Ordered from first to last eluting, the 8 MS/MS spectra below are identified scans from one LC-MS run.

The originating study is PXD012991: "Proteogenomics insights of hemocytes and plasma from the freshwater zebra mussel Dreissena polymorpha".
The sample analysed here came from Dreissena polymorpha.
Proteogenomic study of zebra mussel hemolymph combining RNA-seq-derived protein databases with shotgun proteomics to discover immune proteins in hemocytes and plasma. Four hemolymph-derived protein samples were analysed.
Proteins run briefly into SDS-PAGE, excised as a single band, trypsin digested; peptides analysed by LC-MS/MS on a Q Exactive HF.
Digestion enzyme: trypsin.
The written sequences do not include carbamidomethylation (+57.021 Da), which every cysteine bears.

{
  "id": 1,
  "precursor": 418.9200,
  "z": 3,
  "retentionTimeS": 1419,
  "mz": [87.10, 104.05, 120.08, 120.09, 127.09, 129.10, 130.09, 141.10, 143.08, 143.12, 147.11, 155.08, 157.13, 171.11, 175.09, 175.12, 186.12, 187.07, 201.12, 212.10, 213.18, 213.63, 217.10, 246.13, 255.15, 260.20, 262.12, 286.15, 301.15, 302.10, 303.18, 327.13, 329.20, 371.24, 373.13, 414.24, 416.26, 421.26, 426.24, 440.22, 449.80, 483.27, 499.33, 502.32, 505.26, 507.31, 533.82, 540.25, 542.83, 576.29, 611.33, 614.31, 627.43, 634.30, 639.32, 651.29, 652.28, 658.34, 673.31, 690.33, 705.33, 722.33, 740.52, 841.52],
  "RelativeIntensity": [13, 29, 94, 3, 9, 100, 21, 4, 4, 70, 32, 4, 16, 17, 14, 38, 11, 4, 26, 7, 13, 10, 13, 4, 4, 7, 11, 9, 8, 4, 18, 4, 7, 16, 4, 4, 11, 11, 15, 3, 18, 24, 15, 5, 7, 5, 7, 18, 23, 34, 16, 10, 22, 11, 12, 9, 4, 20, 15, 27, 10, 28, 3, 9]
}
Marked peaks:
m/z 143.12: a2
m/z 175.12: y1
m/z 542.83: y10++
m/z 627.43: y5
m/z 449.80: y8++
m/z 171.11: b2
m/z 371.24: y3
m/z 499.33: y4
m/z 186.12: y3++
m/z 533.82: y10-H2O++
m/z 507.31: y9++
m/z 740.52: y6
Candidates, best first:
- GLADGTIKKPVR (confidence 90%)
Probably co-isolated: GKDIPNKELLK, 3+, precursor 418.92. Ions: y1 147.11, y2 260.20, b3 301.15, b4 414.24, y4 502.32, y7 841.52

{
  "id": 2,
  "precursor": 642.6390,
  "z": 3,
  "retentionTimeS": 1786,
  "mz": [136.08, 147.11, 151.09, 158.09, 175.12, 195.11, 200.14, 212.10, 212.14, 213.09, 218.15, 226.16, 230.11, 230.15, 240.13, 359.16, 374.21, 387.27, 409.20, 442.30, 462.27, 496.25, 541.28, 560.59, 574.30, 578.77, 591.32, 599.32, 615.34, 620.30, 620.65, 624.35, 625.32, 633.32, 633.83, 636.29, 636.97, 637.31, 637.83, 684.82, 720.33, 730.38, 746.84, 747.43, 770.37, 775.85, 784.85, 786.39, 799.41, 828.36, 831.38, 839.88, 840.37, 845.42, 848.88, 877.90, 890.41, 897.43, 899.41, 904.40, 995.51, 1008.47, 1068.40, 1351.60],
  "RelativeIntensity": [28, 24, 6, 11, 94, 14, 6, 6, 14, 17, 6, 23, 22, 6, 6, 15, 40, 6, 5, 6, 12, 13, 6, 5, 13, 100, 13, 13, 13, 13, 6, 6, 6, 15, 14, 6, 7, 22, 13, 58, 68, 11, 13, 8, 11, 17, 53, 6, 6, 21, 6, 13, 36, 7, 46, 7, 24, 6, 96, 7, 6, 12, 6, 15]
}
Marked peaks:
m/z 578.77: y9++
m/z 899.41: y15++
m/z 175.12: y1
m/z 720.33: y12++
m/z 684.82: y11++
m/z 784.85: y13++
m/z 848.88: y14++
m/z 374.21: y6++
m/z 840.37: y14-NH3++
m/z 136.08: Imm-Y
m/z 890.41: y15-H2O++
m/z 230.11: int(TQ)
m/z 775.85: y13-H2O++
m/z 213.09: int(PD)
m/z 359.16: int(TQE)
m/z 1351.60: y11-NH3
m/z 212.14: b2-H2O
m/z 839.88: y14-H2O++
m/z 462.27: y4
m/z 1008.47: y8-NH3
m/z 730.38: y6-NH3
m/z 158.09: y1-NH3
m/z 770.37: b7
m/z 636.97: parent-NH3+++
m/z 845.42: y7-NH3
m/z 636.29: y10++
m/z 212.10: int(TQ-H2O)
m/z 230.15: b2
Candidates, best first:
- KTQEAPDMYDRESLSR (confidence 99%)

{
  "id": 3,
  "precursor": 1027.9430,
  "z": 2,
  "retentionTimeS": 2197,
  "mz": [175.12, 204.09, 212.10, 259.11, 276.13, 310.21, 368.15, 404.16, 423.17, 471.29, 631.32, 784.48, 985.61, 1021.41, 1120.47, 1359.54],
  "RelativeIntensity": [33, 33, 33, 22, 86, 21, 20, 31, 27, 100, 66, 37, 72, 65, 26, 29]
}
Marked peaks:
m/z 471.29: y4
m/z 276.13: b2
m/z 631.32: y5
m/z 1021.41: y8
m/z 212.10: int(PN)
m/z 404.16: int(QM(ox)Q)
m/z 423.17: b3
m/z 1120.47: y9
m/z 259.11: b2-NH3
Candidates, best first:
- FQM(ox)QQQQVCDDCPNIK (confidence 90%)

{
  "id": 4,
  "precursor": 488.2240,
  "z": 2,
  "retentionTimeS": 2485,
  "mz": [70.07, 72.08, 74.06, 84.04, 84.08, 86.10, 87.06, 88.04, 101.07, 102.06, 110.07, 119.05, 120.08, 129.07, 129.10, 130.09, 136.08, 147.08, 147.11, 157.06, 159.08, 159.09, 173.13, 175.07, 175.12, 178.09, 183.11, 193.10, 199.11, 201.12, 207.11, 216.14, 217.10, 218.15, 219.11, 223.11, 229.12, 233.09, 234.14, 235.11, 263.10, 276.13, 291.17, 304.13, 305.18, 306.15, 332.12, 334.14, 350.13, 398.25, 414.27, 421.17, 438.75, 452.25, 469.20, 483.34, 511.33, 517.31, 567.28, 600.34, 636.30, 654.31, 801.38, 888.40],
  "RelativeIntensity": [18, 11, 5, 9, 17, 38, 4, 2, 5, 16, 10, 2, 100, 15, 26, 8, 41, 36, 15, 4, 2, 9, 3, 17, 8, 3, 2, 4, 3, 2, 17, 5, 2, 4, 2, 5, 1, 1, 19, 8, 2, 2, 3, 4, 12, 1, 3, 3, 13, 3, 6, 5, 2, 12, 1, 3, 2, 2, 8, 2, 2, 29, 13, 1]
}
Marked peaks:
m/z 120.08: Imm-F
m/z 147.08: a2
m/z 654.31: y6
m/z 129.10: y1-H2O
m/z 234.14: y2
m/z 207.11: int(SF-CO)
m/z 84.08: Imm-K-NH3
m/z 175.07: b2
m/z 147.11: y1
m/z 350.13: int(FSD)
m/z 801.38: y7
m/z 452.25: y4
m/z 305.18: y3
m/z 130.09: y1-NH3
m/z 567.28: y5
m/z 235.11: int(SF)
m/z 421.17: int(SDFA)
m/z 216.14: y2-H2O
m/z 304.13: b3-H2O
m/z 157.06: b2-H2O
m/z 334.14: int(DFA)
m/z 332.12: int(FSD-H2O)
m/z 159.08: int(AS)
m/z 263.10: int(DF)
m/z 88.04: Imm-D
m/z 636.30: y6-H2O
m/z 219.11: int(FA)
m/z 217.10: int(SF-H2O)
m/z 306.15: int(FAS)
m/z 888.40: y8
Candidates, best first:
- SSFSDFASK (confidence 99%)

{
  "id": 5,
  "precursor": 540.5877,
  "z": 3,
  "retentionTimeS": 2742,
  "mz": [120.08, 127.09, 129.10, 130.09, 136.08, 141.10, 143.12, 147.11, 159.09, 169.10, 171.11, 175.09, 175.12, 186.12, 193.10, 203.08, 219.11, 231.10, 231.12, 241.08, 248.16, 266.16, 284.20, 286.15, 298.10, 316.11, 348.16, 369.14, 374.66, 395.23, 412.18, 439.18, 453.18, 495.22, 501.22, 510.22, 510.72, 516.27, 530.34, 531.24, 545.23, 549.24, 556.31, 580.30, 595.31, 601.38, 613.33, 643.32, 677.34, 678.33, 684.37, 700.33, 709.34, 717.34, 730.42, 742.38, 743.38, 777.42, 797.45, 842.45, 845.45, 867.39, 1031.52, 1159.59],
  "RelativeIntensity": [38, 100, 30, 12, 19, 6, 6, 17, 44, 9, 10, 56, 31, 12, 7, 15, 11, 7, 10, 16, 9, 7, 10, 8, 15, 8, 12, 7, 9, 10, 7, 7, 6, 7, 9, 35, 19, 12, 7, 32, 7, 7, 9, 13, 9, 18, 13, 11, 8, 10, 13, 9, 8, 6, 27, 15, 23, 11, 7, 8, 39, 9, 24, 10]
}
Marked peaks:
m/z 175.09: a2
m/z 159.09: Imm-W
m/z 845.45: y7
m/z 129.10: y1-H2O
m/z 730.42: y6
m/z 1031.52: y8
m/z 601.38: y5
m/z 147.11: y1
m/z 203.08: b2
m/z 298.10: int(EEG-H2O)
m/z 580.30: y10++
m/z 130.09: y1-NH3
m/z 516.27: y8++
m/z 1159.59: y10
m/z 700.33: y12-H2O++
m/z 709.34: y12++
m/z 316.11: int(EEG)
m/z 530.34: y4
Candidates, best first:
- AMEEGAWDEANRLK (confidence 99%)

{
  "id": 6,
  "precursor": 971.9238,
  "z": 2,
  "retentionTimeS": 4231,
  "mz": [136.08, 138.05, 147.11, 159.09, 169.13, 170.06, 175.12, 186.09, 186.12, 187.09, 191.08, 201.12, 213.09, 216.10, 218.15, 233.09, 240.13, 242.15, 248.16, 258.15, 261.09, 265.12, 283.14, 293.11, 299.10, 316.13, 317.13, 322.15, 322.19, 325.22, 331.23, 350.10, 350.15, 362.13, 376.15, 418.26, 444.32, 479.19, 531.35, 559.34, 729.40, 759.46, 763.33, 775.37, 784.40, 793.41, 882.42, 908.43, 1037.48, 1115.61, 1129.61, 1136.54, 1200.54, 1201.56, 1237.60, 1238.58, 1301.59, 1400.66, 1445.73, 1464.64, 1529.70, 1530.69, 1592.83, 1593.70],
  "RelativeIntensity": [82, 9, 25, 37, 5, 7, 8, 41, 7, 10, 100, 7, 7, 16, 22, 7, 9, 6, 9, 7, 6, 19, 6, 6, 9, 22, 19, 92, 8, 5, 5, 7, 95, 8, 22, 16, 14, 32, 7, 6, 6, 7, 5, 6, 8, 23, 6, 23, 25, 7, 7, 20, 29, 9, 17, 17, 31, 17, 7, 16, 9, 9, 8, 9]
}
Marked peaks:
m/z 350.15: b2
m/z 322.15: a2
m/z 136.08: Imm-Y
m/z 159.09: Imm-W
m/z 479.19: b3
m/z 1301.59: y11
m/z 1200.54: y10
m/z 147.11: y1
m/z 1037.48: y9
m/z 908.43: y8
m/z 793.41: y7
m/z 316.13: int(WE)
m/z 218.15: y2
m/z 1136.54: y10-CH4SO
m/z 265.12: int(YT)
m/z 1237.60: y11-CH4SO
m/z 1400.66: y12-CH4SO
m/z 1464.64: y12
m/z 444.32: y4
m/z 1529.70: y13-CH4SO
m/z 1593.70: y13
m/z 350.10: int(DSM(ox))
m/z 201.12: y2-NH3
m/z 293.11: int(EY)
m/z 559.34: y5
m/z 331.23: y3
Candidates, best first:
- YWEYTYEDSM(ox)DLIAK (confidence 99%)
Probably co-isolated: ANMEKPIPVKNVFSQDENIDIIGITK, 3+, precursor 971.85. Ions: b2 186.09, y2 248.16, b3 317.13, y4 418.26, y7 759.46, b7 784.40

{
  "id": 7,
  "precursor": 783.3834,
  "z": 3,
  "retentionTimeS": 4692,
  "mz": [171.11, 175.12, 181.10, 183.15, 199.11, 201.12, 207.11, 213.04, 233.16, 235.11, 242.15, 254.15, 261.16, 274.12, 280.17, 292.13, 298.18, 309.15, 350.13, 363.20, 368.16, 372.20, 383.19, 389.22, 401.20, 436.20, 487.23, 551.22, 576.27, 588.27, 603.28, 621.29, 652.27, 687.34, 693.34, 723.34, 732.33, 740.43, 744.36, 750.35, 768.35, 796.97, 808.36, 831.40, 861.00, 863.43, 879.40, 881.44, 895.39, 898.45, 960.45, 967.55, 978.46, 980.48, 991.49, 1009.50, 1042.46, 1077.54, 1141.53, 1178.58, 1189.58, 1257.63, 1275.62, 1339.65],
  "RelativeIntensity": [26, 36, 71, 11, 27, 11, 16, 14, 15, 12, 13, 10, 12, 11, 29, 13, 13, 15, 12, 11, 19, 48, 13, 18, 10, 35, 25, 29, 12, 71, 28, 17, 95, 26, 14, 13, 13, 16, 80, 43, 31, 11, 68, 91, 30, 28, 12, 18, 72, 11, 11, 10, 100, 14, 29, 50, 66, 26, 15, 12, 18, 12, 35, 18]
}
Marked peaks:
m/z 978.46: y9-CH4SO
m/z 652.27: y5
m/z 831.40: y8-CH4SO
m/z 744.36: y7-CH4SO
m/z 895.39: y8
m/z 588.27: y5-CH4SO
m/z 181.10: int(PT-H2O)
m/z 808.36: y7
m/z 1042.46: y9
m/z 1009.50: b9
m/z 372.20: y3-CH4SO
m/z 750.35: b7-H2O
m/z 175.12: y1
m/z 1275.62: y12-CH4SO
m/z 436.20: y3
m/z 768.35: b7
m/z 551.22: y4
m/z 280.17: int(PTV-H2O)
m/z 991.49: b9-H2O
m/z 863.43: b8-H2O
m/z 603.28: b6-H2O
m/z 199.11: int(PT)
m/z 171.11: b2
m/z 687.34: y6-CH4SO
m/z 1077.54: y10-CH4SO
m/z 487.23: y4-CH4SO
m/z 368.16: int(GYF)
m/z 881.44: b8
m/z 389.22: int(FIQ)
m/z 1189.58: b11-H2O
m/z 621.29: b6
m/z 207.11: int(FS-CO)
m/z 1141.53: y10
m/z 233.16: int(FI-CO)
m/z 242.15: int(IQ)
m/z 298.18: int(PTV)
m/z 383.19: b4-H2O
m/z 292.13: int(FSG)
m/z 261.16: int(FI)
m/z 1178.58: y11-CH4SO
m/z 235.11: int(FS)
m/z 350.13: int(EGY)
m/z 201.12: int(TV)
m/z 274.12: int(FSG-H2O)
m/z 401.20: b4
m/z 254.15: b3-H2O
Candidates, best first:
- LGTEGYFIQPTVFSGVTDNM(ox)R (confidence 90%)

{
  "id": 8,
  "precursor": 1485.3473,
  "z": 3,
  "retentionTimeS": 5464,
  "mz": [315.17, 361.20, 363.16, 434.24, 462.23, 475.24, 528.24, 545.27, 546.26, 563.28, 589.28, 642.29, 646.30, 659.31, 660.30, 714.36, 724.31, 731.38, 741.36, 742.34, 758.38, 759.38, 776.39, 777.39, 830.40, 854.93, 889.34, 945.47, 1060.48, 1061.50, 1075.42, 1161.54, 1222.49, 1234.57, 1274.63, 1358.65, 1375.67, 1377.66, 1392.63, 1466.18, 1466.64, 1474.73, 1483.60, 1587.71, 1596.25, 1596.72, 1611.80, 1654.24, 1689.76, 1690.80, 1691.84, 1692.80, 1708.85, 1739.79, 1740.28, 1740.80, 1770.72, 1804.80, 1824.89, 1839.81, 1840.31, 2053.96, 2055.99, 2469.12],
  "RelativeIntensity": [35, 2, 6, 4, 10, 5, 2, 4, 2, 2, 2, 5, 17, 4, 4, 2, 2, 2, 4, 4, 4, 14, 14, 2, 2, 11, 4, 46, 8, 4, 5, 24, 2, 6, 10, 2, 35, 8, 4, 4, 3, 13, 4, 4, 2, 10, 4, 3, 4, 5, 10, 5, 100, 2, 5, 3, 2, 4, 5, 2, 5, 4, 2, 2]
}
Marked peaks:
m/z 1708.85: y14
m/z 945.47: y7
m/z 1375.67: y11
m/z 315.17: b3
m/z 1161.54: y9
m/z 646.30: y5
m/z 759.38: y6
m/z 776.39: b7
m/z 1474.73: y12
m/z 854.93: y14++
m/z 1691.84: y14-NH3
m/z 462.23: b4
m/z 1274.63: y10
m/z 1060.48: y8
m/z 363.16: int(FTN)
m/z 1234.57: y21++
m/z 1840.31: y32++ M+1
m/z 475.24: y3
m/z 2053.96: y17
m/z 659.31: b6-H2O
m/z 545.27: b5-H2O
m/z 434.24: a4
m/z 660.30: b6-NH3
m/z 1587.71: y27-NH3++
m/z 758.38: b7-H2O
m/z 1611.80: y13
m/z 1596.25: y27++
m/z 589.28: y4
m/z 361.20: y2
m/z 546.26: b5-NH3
m/z 1839.81: y32++
m/z 1358.65: y11-NH3
m/z 830.40: b8-NH3
m/z 563.28: b5
m/z 1739.79: y30++
Candidates, best first:
- NSIFTNVAETADGGFFWEGLEDETDPHVTITDWLGNNWR (confidence 99%)